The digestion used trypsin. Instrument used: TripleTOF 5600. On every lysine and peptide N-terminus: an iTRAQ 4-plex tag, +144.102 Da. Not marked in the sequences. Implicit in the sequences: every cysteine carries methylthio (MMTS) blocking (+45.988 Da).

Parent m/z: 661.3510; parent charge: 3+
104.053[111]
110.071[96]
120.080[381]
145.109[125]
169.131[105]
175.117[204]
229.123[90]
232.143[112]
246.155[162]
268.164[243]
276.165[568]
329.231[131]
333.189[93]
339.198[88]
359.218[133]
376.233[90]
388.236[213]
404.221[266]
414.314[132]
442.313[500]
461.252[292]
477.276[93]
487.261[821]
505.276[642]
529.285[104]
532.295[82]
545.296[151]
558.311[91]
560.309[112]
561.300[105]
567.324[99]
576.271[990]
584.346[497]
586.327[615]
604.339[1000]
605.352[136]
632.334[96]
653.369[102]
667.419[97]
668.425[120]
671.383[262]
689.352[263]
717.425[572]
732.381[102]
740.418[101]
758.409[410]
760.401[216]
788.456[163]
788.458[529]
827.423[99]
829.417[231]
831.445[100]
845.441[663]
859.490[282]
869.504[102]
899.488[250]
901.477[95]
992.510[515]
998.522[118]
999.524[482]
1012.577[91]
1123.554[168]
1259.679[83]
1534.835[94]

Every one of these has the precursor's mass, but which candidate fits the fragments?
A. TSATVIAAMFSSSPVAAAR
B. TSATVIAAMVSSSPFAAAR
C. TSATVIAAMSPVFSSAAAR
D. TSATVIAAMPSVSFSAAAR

(A)

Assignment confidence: almost certain
Peak annotations: 104.053: M immonium; 120.080: F immonium; 145.109: tag ion; 175.117: y1; 246.155: b1; 268.164: internal-PVA; 333.189: b2; 339.198: internal-PVAA; 376.233: a3; 388.236: y4; 404.221: b3; 477.276: a4; 487.261: b4-H2O; 505.276: b4; 567.324: y6-NH3; 584.346: y6; 586.327: b5-H2O; 604.339: b5; 653.369: y7-H2O; 671.383: y7; 717.425: b6; 740.418: y8-H2O; 758.409: y8; 788.458: b7; 827.423: y9-H2O; 845.441: y9; 859.490: b8; 992.510: y10; 1123.554: y11